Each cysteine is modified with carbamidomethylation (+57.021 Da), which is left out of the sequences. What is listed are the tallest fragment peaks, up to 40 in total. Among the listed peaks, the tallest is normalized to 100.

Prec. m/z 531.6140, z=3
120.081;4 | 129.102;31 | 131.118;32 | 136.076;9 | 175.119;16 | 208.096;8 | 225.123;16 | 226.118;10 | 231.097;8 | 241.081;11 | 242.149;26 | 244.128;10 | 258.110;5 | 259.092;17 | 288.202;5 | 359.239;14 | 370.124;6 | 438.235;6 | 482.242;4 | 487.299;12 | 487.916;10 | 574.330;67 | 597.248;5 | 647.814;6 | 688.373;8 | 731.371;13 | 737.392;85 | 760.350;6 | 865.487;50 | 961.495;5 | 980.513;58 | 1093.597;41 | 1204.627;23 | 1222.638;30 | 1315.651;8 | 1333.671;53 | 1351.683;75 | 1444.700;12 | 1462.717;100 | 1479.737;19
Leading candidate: LQEELDKYSQALR - 99%
Molecular formula: C69H113N19O24 | Calculated monoisotopic mass: 1591.8206 Da | Precursor mass error: -0.3 ppm | Share of listed intensity explained: 83% | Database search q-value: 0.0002
Interpreted peaks:
1462.717,y(12)-NH3
737.392,y(6)
1351.683,y(11)
574.330,y(5)
980.513,y(8)
1333.671,y(11)-H2O
865.487,y(7)
1093.597,y(9)
1222.638,y(10)
242.149,b(2)
1204.627,y(10)-H2O
1479.737,y(12)
259.092,internal EE
225.123,b(2)-NH3
175.119,y(1)
359.239,y(3)
731.371,y(12)-H2O^2
487.299,y(4)
241.081,internal EE-H2O
244.128,internal DK
136.076,immonium Y
231.097,internal EE-CO
258.110,internal QE
288.202,y(2)
482.242,y(8)-NH3^2

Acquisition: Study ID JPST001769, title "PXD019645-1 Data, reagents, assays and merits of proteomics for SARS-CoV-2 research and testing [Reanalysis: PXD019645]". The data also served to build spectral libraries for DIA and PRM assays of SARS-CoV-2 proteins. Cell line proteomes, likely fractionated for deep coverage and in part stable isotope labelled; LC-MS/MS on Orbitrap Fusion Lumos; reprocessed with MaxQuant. The proteins underwent trypsin digestion. Data were collected on Orbitrap Fusion Lumos.